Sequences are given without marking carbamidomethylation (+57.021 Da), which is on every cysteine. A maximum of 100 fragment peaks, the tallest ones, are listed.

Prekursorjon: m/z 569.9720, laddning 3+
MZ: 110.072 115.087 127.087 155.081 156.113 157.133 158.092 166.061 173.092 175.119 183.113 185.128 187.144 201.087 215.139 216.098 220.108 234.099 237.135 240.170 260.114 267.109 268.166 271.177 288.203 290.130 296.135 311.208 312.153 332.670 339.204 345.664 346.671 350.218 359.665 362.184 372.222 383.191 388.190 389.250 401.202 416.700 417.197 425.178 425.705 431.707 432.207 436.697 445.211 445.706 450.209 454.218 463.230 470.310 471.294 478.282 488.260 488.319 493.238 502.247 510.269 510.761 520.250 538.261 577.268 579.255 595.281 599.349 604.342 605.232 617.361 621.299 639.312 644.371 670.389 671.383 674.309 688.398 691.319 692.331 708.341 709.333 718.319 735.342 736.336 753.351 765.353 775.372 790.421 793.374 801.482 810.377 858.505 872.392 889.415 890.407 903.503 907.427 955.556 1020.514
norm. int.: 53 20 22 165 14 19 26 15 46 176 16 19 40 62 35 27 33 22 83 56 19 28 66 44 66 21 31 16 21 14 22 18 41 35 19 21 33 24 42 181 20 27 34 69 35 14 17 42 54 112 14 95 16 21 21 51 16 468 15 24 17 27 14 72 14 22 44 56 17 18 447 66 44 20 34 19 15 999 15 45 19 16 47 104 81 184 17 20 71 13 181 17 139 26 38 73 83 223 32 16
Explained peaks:
110.072,H immonium
127.087,internal PG-CO
155.081,internal PG
157.133,internal IA-CO
158.092,y1-NH3
173.092,internal AE-CO
175.119,y1
185.128,internal IA
187.144,internal LT-CO
201.087,internal AE
215.139,internal LT
216.098,internal TN
267.109,internal HE
268.166,internal PGI
271.177,y2-NH3
288.203,y2
296.135,b3
339.204,internal PGIA
372.222,y3-NH3
389.250,y3
401.202,internal AEVT
416.700,b8-H2O++
417.197,b8-NH3++
425.178,b4
425.705,b8++
445.211,b9-H2O++
445.706,b9-NH3++
454.218,b9++
470.310,y4-H2O
471.294,y4-NH3
478.282,y9++
488.319,y4
502.247,b10-NH3++
510.269,a5
510.761,b10++
520.250,b5-H2O
538.261,b5
599.349,y5-H2O
617.361,y5
621.299,b6-H2O
639.312,b6
670.389,y6-H2O
688.398,y6
735.342,b7-H2O
753.351,b7
801.482,y7
858.505,y8
889.415,b9-H2O
890.407,b9-NH3
907.427,b9
955.556,y9
1020.514,b10
Suggested sequence: GTHELTNPGIAEVTIR
Reliability: confident, 99%
Modified residues: none | Formula: C73H122N22O25 | Bond coverage: 13 of 15 | Taxon: Homo sapiens | Observed mass: 1706.894 Da | Stretches of unproven order: G1-H3

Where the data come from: The sample was prepared from Homo sapiens. Proteolytic enzyme: trypsin. Peptide fragmentation: HCD.